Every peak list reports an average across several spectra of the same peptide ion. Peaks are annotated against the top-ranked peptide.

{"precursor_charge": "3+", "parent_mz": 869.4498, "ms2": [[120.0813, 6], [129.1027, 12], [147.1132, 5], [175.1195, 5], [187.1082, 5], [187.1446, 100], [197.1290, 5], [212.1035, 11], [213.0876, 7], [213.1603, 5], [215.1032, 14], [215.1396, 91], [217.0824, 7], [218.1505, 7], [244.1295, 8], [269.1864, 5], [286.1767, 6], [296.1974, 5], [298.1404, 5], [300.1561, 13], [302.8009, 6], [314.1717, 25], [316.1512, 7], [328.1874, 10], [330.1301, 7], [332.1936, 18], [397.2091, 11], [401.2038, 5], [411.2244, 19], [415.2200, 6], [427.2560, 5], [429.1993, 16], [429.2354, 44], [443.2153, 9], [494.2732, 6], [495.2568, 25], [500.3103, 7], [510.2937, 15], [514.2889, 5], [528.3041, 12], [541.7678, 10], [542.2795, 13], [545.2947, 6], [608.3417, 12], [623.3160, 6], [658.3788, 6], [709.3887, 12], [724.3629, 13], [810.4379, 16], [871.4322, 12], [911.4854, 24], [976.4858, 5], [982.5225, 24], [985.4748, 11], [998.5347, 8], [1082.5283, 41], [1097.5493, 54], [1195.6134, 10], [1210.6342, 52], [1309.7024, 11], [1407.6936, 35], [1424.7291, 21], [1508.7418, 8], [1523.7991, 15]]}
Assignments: [(120.0813, "immonium F"), (175.1195, "y1+"), (298.1404, "int SLD-H2O"), (300.1561, "b3+"), (314.1717, "int AEI"), (316.1512, "int SLD"), (330.1301, "int EAE"), (401.2038, "a4+"), (427.2560, "int AEII"), (429.1993, "b4+"), (429.2354, "int ISLD"), (443.2153, "int EAEI"), (494.2732, "y4+"), (514.2889, "a5+"), (541.7678, "y9++"), (542.2795, "b5+"), (623.3160, "y5+"), (724.3629, "y6+"), (871.4322, "y7+"), (976.4858, "y17++"), (985.4748, "y8+"), (1082.5283, "y9+"), (1195.6134, "y10+"), (1407.6936, "y12+"), (1508.7418, "y13+")]
Call: VEAEIISLDKTPDLPNFTETFAR, 99%
Mods: none
Theoretical neutral mass: 2605.3275 Da
Matched intensity: 32%
Bond coverage: 14 of 22
Order not shown by the fragments: V1-A3, S7-K10, P12-D13, T20-A22

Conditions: The biological material was derived from Escherichia coli. The peptide ions were fragmented by HCD.